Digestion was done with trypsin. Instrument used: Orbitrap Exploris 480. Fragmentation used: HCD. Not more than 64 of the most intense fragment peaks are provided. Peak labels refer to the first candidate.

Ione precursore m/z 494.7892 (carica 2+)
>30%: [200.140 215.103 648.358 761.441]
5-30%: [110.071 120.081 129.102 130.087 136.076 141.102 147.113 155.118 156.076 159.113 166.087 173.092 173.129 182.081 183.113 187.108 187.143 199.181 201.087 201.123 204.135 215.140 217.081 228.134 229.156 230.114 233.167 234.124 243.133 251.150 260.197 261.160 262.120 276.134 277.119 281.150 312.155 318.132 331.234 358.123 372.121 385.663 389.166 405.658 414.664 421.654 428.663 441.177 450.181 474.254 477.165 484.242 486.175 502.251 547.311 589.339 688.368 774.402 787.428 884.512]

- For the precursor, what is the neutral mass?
  987.564 Da. Working: subtract the proton mass 1.00728 from the m/z, then multiply by 2.

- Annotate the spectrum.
  147.113: y1
260.197: y2
331.234: y3
547.311: y5
648.358: y6
761.441: y7
228.134: b2
129.102: y1-H2O
130.087: y1-NH3
200.140: a2
318.132: internal TTD
389.166: internal TTDA

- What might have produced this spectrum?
  NIITTDAIK
Chance of being right: 99%

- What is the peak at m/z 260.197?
  The ion observed at m/z 260.197 is y2. It represents the last 2 residues (IK), charge 1+.